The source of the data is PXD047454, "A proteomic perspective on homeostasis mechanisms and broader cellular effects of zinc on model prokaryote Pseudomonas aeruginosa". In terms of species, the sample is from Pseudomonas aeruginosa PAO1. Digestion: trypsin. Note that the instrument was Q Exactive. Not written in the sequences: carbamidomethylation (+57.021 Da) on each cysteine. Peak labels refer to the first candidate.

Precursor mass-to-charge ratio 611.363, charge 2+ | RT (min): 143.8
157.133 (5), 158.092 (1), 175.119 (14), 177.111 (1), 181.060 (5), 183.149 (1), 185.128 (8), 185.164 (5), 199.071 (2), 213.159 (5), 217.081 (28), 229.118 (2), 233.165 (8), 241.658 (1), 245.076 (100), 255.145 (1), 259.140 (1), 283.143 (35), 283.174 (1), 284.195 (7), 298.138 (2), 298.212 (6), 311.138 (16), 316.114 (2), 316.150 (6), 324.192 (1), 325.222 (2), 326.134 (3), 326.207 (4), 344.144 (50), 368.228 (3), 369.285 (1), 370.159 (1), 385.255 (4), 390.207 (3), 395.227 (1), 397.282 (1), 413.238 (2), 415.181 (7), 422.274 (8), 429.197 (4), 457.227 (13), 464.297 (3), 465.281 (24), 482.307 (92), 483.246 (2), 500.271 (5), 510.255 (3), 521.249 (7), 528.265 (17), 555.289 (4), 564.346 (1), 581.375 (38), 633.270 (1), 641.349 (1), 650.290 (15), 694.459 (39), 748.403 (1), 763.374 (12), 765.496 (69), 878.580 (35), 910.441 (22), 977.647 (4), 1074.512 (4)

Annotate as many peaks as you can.
y1 at 175.119 | y3 at 385.255 | y4 at 482.307 | y5 at 581.375 | y6 at 694.459 | y7 at 765.496 | y8 at 878.580 | y9 at 977.647 | b2 at 245.076 | b3 at 344.144 | b4 at 457.227 | b5 at 528.265 | b6 at 641.349 | y1-NH3 at 158.092 | y3-NH3 at 368.228 | y4-H2O at 464.297 | y4-NH3 at 465.281 | y5-NH3 at 564.346 | b3-H2O at 326.134 | b5-H2O at 510.255 | a2 at 217.081 | a3 at 316.150 | a5 at 500.271 | internal IA-CO at 157.133 | internal IA at 185.128 | internal VI-CO at 185.164 | internal VI at 213.159 | internal EV at 229.118 | internal VIA at 284.195 | internal IAL at 298.212 | internal VIAL at 397.282 | internal EVIA at 413.238

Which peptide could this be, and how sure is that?
DEVIALVPPIR (99%)
Apparently also in the isolation window: FYFIEMNTR, charge 2, m/z 610.79; its peaks: b2 at 311.138 | y3 at 390.207 | y4 at 521.249 | y5 at 650.290 | y6 at 763.374 | y7 at 910.441